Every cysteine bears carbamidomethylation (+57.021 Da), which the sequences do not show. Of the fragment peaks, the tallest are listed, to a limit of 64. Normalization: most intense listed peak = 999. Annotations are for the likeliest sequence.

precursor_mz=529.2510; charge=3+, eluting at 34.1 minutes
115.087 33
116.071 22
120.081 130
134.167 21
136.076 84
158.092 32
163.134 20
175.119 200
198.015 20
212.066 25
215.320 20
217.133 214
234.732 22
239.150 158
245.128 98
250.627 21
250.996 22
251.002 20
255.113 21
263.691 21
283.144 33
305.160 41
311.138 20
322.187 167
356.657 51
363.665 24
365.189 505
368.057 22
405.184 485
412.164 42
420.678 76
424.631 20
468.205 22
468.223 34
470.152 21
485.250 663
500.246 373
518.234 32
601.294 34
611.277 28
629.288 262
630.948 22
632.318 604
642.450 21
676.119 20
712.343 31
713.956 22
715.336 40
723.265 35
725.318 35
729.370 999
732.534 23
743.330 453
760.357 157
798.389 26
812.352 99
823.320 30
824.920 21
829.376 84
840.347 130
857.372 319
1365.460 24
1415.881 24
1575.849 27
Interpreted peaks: 175.119 y1 | 322.187 y2 | 485.250 y3 | 632.318 y4 | 729.370 y5 | 365.189 y5++ | 500.246 b4 | 250.627 b4++ | 629.288 b5 | 743.330 b6 | 857.372 b7 | 158.092 y1-NH3 | 305.160 y2-NH3 | 468.223 y3-NH3 | 712.343 y5-NH3 | 239.150 b2-NH3 | 120.081 b2-NH3++ | 611.277 b5-H2O | 725.318 b6-H2O | 840.347 b7-NH3 | 420.678 b7-NH3++ | 601.294 a5 | 715.336 a6 | 829.376 a7 | 217.133 int(PF-CO) | 245.128 int(PF) | 283.144 int(FY-CO) | 311.138 int(FY) | 136.076 immonium Y
Putative peptide: VREDENNPFYFR (very high)
PTMs: none | Molecular formula: C71H100N20O22 | Calculated mass: 1584.7321 Da | Precursor error: -0.6 ppm | Cleavages seen: 8 of 11 | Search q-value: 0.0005 | Neutral mass: 1584.731 Da | Order taken from the database: V1-D4

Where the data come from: In terms of species, the sample is from Glycine max. The sample: material: seed (soy ingredient); extract: Tris-HCl urea DTT PVPP buffer, tryptic digest. Digest: trypsin. Tandem mass spectra were obtained on Q Exactive by means of HCD fragmentation.